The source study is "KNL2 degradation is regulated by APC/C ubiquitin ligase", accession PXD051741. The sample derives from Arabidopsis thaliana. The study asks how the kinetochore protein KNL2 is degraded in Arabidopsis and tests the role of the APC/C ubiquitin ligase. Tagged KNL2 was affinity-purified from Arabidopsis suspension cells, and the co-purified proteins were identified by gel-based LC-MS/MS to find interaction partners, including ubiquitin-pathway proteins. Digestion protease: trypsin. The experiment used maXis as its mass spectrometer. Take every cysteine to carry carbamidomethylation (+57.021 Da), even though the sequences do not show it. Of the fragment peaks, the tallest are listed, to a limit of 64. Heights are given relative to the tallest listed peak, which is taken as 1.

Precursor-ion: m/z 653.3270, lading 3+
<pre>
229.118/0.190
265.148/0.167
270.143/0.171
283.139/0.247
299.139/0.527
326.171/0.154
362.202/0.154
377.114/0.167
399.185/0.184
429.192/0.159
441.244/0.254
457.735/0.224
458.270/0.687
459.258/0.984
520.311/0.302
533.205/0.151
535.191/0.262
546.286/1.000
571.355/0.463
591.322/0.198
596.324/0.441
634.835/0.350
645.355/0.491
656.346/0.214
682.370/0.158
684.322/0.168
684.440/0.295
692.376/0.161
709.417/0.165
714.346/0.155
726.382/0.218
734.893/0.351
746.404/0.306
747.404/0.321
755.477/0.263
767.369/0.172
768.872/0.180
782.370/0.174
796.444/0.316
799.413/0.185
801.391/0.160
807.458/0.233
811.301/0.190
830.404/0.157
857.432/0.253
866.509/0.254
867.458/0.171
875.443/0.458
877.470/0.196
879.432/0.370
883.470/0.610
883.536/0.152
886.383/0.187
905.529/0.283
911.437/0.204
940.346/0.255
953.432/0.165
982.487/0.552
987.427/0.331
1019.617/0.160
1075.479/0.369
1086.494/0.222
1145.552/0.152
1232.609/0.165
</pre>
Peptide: SLCESISANISSIHGNIR [near certain, 99%]
Modifications: only the fixed ones
Elemental formula: C80H136N26O29S
Theoretical neutral mass: 1956.9687 Da
Explained intensity: 20%
Marked peaks:
| m/z | ion |
|---|---|
| 596.324 | y_5+ |
| 709.417 | y_6+ |
| 796.444 | y_7+ |
| 883.470 | y_8+ |
| 591.322 | y_11++ |
| 634.835 | y_12++ |
| 734.893 | y_14++ |
| 799.413 | y_15++ |
| 879.432 | y_16++ |
| 692.376 | y_6-NH3+ |
| 682.370 | y_13-H2O++ |
| 726.382 | y_14-NH3++ |